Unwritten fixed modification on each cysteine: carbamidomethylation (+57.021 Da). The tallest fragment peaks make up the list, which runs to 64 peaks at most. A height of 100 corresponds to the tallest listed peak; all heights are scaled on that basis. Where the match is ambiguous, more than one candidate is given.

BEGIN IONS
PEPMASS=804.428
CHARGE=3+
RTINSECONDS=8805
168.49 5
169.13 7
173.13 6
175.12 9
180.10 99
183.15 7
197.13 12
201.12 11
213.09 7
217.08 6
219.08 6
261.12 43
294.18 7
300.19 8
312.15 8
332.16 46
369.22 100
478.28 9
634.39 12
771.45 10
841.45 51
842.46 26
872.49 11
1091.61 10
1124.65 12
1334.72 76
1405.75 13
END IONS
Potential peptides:
  LM(ox)AVESLVFAPFFATHGGLLFK, 0.90
Mods: oxidation on M2
Calculated monoisotopic mass: 2410.2759 Da
Bond coverage: 8 of 21
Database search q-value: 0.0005
Observed mass: 2410.262 Da
Residues the ladder does not order: L1-M2, V4-F9, P11-A14, G17-L20, F21-K22
Interpreted peaks:
1334.72,y12
841.45,b8-H2O
332.16,b3
261.12,b2
1405.75,y13
634.39,y6
197.13,b2-CH4SO
872.49,y8
201.12,int. SL
771.45,y7
300.19,int. SLV
294.18,y2
217.08,int. ES
173.13,int. SL-CO
219.08,int. M(ox)A

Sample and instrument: Biological source: Glycine max. Conditions of this sample: material: leaf; setting: growth chamber, vermiculite; time: 28 days after planting. Peptides were generated by digestion with trypsin. Source instrument: Q Exactive HF.